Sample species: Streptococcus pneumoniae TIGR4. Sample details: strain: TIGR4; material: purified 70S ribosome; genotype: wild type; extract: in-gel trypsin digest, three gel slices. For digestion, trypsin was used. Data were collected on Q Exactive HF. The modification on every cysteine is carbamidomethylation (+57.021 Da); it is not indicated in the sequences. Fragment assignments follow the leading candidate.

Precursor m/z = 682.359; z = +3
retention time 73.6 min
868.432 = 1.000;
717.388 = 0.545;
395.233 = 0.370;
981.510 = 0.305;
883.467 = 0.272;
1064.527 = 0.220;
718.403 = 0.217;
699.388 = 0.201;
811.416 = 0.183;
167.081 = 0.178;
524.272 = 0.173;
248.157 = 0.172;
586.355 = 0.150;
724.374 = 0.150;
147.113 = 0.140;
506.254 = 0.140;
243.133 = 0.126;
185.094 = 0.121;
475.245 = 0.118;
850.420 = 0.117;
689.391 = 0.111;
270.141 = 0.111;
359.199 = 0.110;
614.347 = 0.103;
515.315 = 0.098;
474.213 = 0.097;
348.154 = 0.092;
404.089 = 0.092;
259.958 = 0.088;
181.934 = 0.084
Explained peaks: 147.113 = y1, 243.133 = LE internal, 248.157 = y2, 348.154 = PSY internal, 359.199 = b7^2, 395.233 = y3, 506.254 = y4-H2O, 515.315 = b5, 524.272 = y4, 586.355 = b6, 689.391 = a7, 699.388 = b7-H2O, 717.388 = b7, 724.374 = y6, 811.416 = y7, 850.420 = y8-H2O, 868.432 = y8, 883.467 = b9-H2O, 981.510 = y9, 1064.527 = b10
Putative peptide: KVTSVAMPSYIGSSLEFTK
Confidence in the match: near certain, 99%
PTMs: none; Elemental formula: C92H149N21O29S; Cleavages seen: 11 of 18; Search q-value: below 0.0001; Taxon: Streptococcus pneumoniae